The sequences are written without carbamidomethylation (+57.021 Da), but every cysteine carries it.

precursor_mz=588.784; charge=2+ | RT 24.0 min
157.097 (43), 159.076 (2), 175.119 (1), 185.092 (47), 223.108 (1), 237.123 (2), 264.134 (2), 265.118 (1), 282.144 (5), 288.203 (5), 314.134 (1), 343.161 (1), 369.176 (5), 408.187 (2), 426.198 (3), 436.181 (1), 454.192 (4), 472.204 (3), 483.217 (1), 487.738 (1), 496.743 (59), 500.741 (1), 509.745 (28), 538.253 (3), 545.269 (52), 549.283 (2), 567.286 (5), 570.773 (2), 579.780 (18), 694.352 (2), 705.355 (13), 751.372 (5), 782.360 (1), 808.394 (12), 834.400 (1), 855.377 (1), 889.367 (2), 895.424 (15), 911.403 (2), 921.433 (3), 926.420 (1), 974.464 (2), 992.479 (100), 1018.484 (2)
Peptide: SPPSGGGGYELR
Reliability: 99%
PTMs: none
Formula: C50H77N15O18
Backbone bonds with an ion: 8 of 11
Neutral mass: 1175.553 Da
Stretches of unproven order: G7-E10
Interpreted peaks: {"a2": 157.097, "y1": 175.119, "b2": 185.092, "b3-H2O": 264.134, "b3": 282.144, "y2": 288.203, "b4": 369.176, "b5-H2O": 408.187, "b5": 426.198, "b6": 483.217, "y10-H2O^2+": 487.738, "y10^2+": 496.743, "y11^2+": 545.269, "parent-H2O^2+": 579.780, "y6": 694.352, "y7": 751.372, "y8": 808.394, "b10": 889.367, "y9": 895.424, "y10-H2O": 974.464, "y10": 992.479}

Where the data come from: Sample conditions: run type: standard. The fragments were produced by HCD. Material: synthetic peptides.